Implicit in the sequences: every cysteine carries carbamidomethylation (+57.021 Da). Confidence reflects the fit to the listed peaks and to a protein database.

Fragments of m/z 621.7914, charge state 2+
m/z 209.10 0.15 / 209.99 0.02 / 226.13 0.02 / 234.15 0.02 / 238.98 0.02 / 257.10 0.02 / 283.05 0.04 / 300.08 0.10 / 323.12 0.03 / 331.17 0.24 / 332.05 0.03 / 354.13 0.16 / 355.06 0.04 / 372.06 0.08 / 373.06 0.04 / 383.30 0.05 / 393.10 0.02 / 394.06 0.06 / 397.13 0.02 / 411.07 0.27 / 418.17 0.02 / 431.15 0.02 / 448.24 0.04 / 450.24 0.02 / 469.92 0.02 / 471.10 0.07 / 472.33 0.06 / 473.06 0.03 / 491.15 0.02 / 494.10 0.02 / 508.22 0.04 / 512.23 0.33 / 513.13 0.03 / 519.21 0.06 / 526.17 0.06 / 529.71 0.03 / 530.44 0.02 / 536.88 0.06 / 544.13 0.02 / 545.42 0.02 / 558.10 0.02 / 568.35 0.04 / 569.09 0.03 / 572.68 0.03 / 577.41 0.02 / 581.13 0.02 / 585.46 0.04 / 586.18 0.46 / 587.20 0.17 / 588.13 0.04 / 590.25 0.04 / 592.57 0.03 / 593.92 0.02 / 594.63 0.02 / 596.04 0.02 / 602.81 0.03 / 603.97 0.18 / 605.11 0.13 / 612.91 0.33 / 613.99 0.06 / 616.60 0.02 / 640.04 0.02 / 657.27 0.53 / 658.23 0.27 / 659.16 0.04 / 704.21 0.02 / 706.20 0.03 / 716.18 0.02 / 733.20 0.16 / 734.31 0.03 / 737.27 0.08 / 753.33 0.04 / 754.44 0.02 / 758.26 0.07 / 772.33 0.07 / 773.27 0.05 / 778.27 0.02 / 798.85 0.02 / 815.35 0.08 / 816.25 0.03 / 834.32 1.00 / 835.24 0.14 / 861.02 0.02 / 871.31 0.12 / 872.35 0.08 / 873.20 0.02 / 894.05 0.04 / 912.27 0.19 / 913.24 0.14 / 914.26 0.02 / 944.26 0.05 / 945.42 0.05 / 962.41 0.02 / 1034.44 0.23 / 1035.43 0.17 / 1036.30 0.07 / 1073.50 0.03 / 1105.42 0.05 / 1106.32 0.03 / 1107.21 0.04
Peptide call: HAYVDPNDPSK [secure]
Formula: C54H79N15O19 | Theoretical neutral mass: 1241.5677 Da | Precursor mass error: +0.5 ppm | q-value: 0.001 | Order taken from the database: P6-D8, P9-K11
Peak identities: 209.10 b2; 331.17 y3; 354.13 b3-H2O; 355.06 b3-H2O isotope; 372.06 b3; 471.10 b4; 586.18 b5; 587.20 b5 isotope; 612.91 p-H2O++; 657.27 y6; 658.23 y6 isotope; 772.33 y7; 871.31 y8; 872.35 y8 isotope; 912.27 b8; 1034.44 y9; 1035.43 y9 isotope; 1105.42 y10; 1106.32 y10 isotope

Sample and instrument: Protease used: trypsin. Spectra were acquired by CID fragmentation. Fragment m/z values are accurate only to about 0.5.